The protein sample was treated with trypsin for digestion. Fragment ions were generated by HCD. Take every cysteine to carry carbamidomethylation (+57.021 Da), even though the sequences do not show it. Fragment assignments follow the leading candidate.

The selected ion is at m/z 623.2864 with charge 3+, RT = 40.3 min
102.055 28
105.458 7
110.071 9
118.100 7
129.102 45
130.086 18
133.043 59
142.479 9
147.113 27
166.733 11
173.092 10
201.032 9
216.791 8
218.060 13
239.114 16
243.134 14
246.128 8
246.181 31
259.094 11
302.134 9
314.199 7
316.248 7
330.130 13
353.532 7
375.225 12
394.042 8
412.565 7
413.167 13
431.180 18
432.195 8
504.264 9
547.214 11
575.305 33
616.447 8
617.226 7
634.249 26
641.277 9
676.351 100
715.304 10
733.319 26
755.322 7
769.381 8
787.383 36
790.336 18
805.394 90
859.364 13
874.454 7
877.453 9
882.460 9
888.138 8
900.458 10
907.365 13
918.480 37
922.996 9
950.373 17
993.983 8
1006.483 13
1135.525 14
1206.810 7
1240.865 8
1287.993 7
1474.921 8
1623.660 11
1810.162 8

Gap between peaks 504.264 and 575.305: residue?
The separation is 71.041, consistent with alanine (A) at residue mass 71.037.

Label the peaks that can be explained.
102.055: imm. E
129.102: y1-H2O
130.086: y1-NH3
133.043: imm. C(cam)
147.113: y1
173.092: internal-TA
218.060: internal-GC
243.134: internal-LE
246.181: y2
259.094: internal-EE
302.134: internal-DSV
330.130: internal-AEE
375.225: y3
431.180: internal-EDSV
432.195: b3
504.264: y4
547.214: b4
575.305: y5
617.226: b5-NH3
634.249: b5
676.351: y6
715.304: b6-H2O
733.319: b6
787.383: y7-H2O
790.336: b7
805.394: y7
900.458: y8-H2O
918.480: y8
950.373: b8
1135.525: y10

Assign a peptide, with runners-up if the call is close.
[+43.0058]-KMEDSVGCLETAEEVK [confident]

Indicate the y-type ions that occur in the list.
y1, y2, y3, y4, y5, y6, y7, y8 and y10.

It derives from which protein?
Myosin-9 (MYH9, P35579), residues 1372 to 1387.

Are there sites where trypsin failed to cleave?
1 missed, following K1.